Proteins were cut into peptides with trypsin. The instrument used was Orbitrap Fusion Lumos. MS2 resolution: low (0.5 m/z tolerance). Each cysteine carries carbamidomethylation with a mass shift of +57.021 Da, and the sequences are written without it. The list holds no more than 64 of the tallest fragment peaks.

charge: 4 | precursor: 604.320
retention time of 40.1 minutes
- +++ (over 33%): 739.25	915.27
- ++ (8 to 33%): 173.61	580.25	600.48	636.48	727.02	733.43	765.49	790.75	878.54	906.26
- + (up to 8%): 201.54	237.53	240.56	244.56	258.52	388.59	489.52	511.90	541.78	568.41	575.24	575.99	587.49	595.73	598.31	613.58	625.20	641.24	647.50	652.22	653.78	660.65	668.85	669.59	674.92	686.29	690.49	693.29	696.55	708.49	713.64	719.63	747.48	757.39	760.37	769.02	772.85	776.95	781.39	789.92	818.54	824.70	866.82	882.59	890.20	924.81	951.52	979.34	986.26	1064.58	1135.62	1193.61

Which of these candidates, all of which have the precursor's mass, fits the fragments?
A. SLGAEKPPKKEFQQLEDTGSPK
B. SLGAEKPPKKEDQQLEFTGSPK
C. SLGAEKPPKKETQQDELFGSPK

The answer is B. Count the b and y ions that match: 12 for A, 16 for B and 11 for C.

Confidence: very high
Fragment matches: {"y4": 388.59, "y5": 489.52, "y6": 636.48, "b12 2+": 641.24, "y7": 765.49, "y15 2+": 866.82, "y8": 878.54, "b16 2+": 890.20, "y16-H2O 2+": 906.26, "y16 2+": 915.27, "y17 2+": 979.34}